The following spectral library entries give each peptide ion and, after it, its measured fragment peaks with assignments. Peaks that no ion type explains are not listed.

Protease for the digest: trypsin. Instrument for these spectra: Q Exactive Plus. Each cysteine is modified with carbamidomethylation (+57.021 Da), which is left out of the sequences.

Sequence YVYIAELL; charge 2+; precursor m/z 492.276
72.081 4 immonium V
84.045 2 immonium E-H2O
86.097 100 immonium L/I
102.055 3 immonium E
132.102 27 y1
136.076 20 immonium Y
185.128 2 IA internal
201.086 5 AE internal
235.144 11 a2
245.185 8 y2
249.159 6 YI-CO internal
263.138 12 b2
277.153 7 YI internal
314.170 5 IAE internal
348.191 5 YIA internal
376.223 3 VYI internal
426.201 11 b3
447.257 1 VYIA internal
477.235 4 YIAE internal
511.291 1 a4
539.283 3 b4
610.322 1 b5
Probability correct: 98%

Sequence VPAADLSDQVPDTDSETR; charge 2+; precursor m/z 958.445
141.102 3 PA-CO internal
169.097 11 PA internal
169.134 7 a2
197.128 10 b2
240.134 12 PAA internal
268.166 9 b3
276.166 9 y2
339.201 6 b4
355.160 23 PAAD internal
436.220 2 b5-H2O
454.228 12 b5
468.242 11 PAADL internal
492.240 19 y4
539.320 12 a6
567.314 6 b6
607.267 3 y5
708.316 21 y6
769.375 6 b8
897.428 16 b9
920.394 100 y8
996.498 8 b10
1019.458 20 y9
1130.506 3 y10-NH3
1147.523 15 y10
1262.543 13 y11
1349.584 32 y12
1462.678 12 y13
1577.695 11 y14
1648.732 9 y15
1719.768 10 y16
Probability correct: 99%

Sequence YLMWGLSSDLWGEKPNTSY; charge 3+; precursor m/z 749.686
159.091 100 immonium W
171.113 3 GL internal
173.128 3 LS-CO internal
182.081 42 y1
201.123 10 LS internal
212.102 16 PN internal
240.134 6 EK-H2O internal
244.107 10 WG internal
249.159 60 a2
258.145 3 EK internal
269.111 19 y2
277.154 59 b2
290.097 10 SSD internal
290.131 11 MW-CO internal
295.139 7 PNT-H2O internal
313.150 11 PNT internal
318.127 14 MW internal
373.150 7 WGE internal
375.146 12 MWG internal
400.181 7 PNTS internal
403.181 4 LSSD internal
408.194 11 b3
488.231 3 LMWG internal
563.244 9 y5-H2O
581.255 35 y5
594.272 8 b4
623.302 3 a5
651.295 11 b5
709.351 13 y6
764.375 14 b6
838.392 7 y7
895.414 50 y8
1053.468 14 b9
1064.467 3 y9-NH3
1081.489 17 y9
1166.547 4 b10
Probability correct: 99%

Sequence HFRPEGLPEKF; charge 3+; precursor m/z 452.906
110.072 99 immonium H
120.081 100 immonium F
166.086 33 y1
285.133 6 b2
294.181 19 y2
355.198 8 PEK internal
362.681 7 b6++
419.222 52 b7++
441.233 7 b3
467.749 14 b8++
532.265 15 b9++
667.331 8 b5
672.383 6 y6-H2O
724.358 24 b6
809.442 48 a7
837.435 86 b7
1035.537 5 a9
1063.526 14 b9
Probability correct: 99%

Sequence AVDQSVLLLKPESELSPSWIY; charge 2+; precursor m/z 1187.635
171.113 15 b2
295.164 15 y2
353.159 71 PSW-H2O internal
371.171 100 PSW internal
414.197 16 b4
443.174 18 PESE internal
458.200 14 SPSW internal
483.219 20 b5-H2O
484.254 47 PSWI internal
501.228 24 b5
556.258 21 PESEL internal
582.286 26 b6-H2O
600.296 21 b6
643.290 37 PESELS internal
665.326 64 y5
695.373 18 b7-H2O
713.381 43 b7
752.356 14 y6
808.456 24 b8-H2O
826.464 72 b8
921.539 17 b9-H2O
939.546 51 b9
1435.710 36 y12
1548.787 23 y13
1622.902 31 b15
1661.865 16 y14
1691.927 34 b16-H2O
1709.924 73 b16
1774.951 18 y15
1876.005 20 b18-H2O
Probability correct: 99%